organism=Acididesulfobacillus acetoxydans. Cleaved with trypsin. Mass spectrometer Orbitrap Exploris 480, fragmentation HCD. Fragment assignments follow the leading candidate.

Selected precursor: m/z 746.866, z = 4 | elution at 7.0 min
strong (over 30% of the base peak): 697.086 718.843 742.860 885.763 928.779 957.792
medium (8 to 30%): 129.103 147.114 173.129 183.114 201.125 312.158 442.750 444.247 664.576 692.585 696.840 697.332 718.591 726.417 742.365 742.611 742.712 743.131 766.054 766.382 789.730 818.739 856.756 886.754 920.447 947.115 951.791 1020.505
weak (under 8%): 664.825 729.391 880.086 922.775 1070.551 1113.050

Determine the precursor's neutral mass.
Take the m/z, subtract 1.00728, multiply what remains by 4, and you get 2983.435 Da.

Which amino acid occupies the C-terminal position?
It is lysine (K).

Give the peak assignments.
y(1)-H2O 129.103
y(1) 147.114
a(2) 173.129
b(2)-H2O 183.114
b(2) 201.125
b(3)-H2O 312.158
y(9)²⁺ 442.750
y(4) 444.247
y(28)⁴⁺ 664.576
b(15)-H2O²⁺ 664.825
y(29)⁴⁺ 696.840
y(29)⁴⁺ 13C 697.086
y(29)⁴⁺ 13C2 697.332
y(30)⁴⁺ 718.591
y(30)⁴⁺ 13C 718.843
y(7) 726.417
y(23)³⁺ 742.365
prec-NH3⁴⁺ 742.611
b(16)-H2O²⁺ 742.860
y(24)³⁺ 766.054
y(24)³⁺ 13C 766.382
y(25)³⁺ 789.730
y(26)³⁺ 818.739
y(27)³⁺ 856.756
b(28)³⁺ 880.086
y(28)³⁺ 885.763
y(19)²⁺ 920.447
y(29)³⁺ 928.779
y(30)³⁺ 957.792
y(21)²⁺ 1020.505
y(11) 1070.551
y(23)²⁺ 1113.050

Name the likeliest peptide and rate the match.
ISESNSAAGKAEGSGRPAEDGESAGPKPAEK
Match confidence: 99%